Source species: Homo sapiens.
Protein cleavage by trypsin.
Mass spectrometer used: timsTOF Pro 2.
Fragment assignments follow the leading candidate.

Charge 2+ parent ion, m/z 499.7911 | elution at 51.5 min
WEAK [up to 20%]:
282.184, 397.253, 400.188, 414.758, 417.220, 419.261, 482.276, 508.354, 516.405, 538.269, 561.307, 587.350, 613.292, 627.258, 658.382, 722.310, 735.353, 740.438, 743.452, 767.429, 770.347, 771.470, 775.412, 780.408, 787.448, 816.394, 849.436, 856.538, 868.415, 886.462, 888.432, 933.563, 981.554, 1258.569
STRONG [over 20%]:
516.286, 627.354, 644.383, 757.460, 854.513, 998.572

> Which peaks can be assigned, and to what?
- 417.220: y3
- 516.286: y4
- 644.383: y5
- 757.460: y6
- 854.513: y7
- 400.188: y3-NH3
- 627.354: y5-NH3
- 740.438: y6-NH3
- 998.572: parent

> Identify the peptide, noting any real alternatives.
GSPIKVNQR
Posterior probability: 0.99
Next best: -

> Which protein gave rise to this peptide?
Sciellin (SCEL, O95171), residues 311 to 319.

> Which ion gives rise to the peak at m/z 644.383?
The peak at m/z 644.383 comes from y5, that is, the last 5 residues (KVNQR), charge 1+.